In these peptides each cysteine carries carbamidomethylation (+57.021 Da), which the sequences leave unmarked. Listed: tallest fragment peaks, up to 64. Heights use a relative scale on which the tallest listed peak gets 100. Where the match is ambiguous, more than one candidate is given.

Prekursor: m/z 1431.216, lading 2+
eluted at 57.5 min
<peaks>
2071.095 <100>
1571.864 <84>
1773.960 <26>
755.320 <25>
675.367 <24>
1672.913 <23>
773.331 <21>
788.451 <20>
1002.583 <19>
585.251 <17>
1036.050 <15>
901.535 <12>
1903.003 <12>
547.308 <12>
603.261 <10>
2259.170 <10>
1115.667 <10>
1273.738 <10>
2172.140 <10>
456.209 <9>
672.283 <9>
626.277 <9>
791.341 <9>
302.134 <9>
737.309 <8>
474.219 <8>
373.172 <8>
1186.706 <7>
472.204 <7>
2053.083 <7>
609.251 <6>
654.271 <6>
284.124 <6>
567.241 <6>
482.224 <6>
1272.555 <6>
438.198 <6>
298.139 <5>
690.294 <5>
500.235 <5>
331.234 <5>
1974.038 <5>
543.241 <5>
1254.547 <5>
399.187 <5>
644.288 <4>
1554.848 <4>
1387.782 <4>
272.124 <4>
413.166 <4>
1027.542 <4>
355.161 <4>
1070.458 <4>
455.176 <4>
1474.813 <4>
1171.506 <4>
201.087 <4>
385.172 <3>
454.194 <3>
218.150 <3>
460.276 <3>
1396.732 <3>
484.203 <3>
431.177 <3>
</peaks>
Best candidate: TAEATESTPAETTPSNSALTLIQSELAK
Confidence: 99%
Monoisotopic mass: 2860.4189 Da | Bonds covered: 24 of 27 | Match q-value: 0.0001 | Stretches of unproven order: T1-E3, A27-K28
Assigned peaks:
ion	m/z
y20	2071.095
y15	1571.864
y17	1773.960
y6	675.367
y16	1672.913
b8-H2O	773.331
y7	788.451
y9	1002.583
b6-H2O	585.251
y20^2	1036.050
y8	901.535
y18	1903.003
y5	547.308
b6	603.261
y22	2259.170
y10	1115.667
y12	1273.738
y21	2172.140
b5-H2O	456.209
b7-H2O	672.283
b8	791.341
b3	302.134
b5	474.219
b4	373.172
y11	1186.706
y20-H2O	2053.083
b3-H2O	284.124
b13-H2O	1272.555
int. PAE	298.139
b7	690.294
int. PAETT	500.235
y3	331.234
y19	1974.038
int. TPAE	399.187
y15-NH3	1554.848
y13	1387.782
int. AEA	272.124
y20-NH3^2	1027.542
b4-H2O	355.161
b11-H2O	1070.458
y14	1474.813
b12-H2O	1171.506
int. AE	201.087
y2	218.150
y4	460.276
int. EATE	431.177

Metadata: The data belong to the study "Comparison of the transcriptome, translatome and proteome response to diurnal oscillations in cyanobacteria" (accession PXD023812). Sample organism: Synechocystis sp. PCC 6803 substr. GT-I. The sample: strain: PCC 6803 substrain GT-I; material: cells; medium: BG-11; setting: turbidostat photobioreactor, artificial day-night light regime, 7% CO2. The sample was digested using trypsin. Mass spectrometer: Q Exactive HF. Fragmentation method: HCD.